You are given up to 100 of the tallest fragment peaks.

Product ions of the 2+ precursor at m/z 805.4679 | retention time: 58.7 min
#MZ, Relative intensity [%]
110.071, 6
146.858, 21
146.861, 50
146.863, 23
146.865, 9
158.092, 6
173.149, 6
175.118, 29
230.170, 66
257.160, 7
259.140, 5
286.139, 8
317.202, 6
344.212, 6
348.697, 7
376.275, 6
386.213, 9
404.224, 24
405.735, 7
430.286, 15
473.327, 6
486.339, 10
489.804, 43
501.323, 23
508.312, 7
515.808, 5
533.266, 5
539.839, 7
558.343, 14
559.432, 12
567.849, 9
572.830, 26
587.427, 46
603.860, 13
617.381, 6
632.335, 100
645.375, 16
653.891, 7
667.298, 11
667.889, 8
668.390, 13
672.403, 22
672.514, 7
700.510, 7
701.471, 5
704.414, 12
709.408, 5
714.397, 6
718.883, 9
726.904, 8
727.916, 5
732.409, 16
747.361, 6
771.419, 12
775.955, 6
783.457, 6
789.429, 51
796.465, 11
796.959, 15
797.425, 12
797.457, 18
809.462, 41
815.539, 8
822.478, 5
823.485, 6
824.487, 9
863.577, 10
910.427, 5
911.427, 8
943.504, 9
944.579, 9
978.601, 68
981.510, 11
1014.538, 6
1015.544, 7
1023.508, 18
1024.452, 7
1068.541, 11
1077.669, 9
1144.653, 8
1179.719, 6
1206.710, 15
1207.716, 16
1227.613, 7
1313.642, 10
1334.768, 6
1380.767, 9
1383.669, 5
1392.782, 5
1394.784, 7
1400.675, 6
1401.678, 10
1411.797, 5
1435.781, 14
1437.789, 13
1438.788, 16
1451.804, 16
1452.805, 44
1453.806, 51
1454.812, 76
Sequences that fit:
1. (tmt)-K(tmt)IYDVEQTR | secure
Modifications: a TMT 6/10/11-plex tag on the N-terminus and a TMT 6/10/11-plex tag on K1
Chemical formula: C66[13C]8H122N16[15N]2O21
Share of listed intensity explained: 38%
Bonds covered: 8 of 8
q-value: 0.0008
Interpreted peaks: 632.335 is y5 | 978.601 is b4 | 230.170 is cleaved tag | 587.427 is b1 | 489.804 is b4^2 | 175.118 is y1 | 404.224 is y3 | 797.457 is p-NH3^2 iso1 | 1023.508 is y8 | 1207.716 is b6 iso1 | 1206.710 is b6 | 796.959 is p-NH3^2 | 603.860 is b6^2 | 559.432 is a1 | 796.465 is p-H2O^2 | 863.577 is b3 | 1077.669 is b5 | 386.213 is y3-H2O | 667.889 is b7^2 | 672.514 is a2 | 700.510 is b2 | 1334.768 is b7 | 158.092 is y1-NH3 | 747.361 is y6 | 533.266 is y4 | 259.140 is y2-NH3 | 910.427 is y7 | 709.408 is b8-H2O^2

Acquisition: Organisms in this study: Homo sapiens and Bos taurus. Recorded for this sample: strain: MM.1S; material: cells. Proteolytic enzyme: trypsin. Instrument = Orbitrap Fusion Lumos; fragmentation = HCD.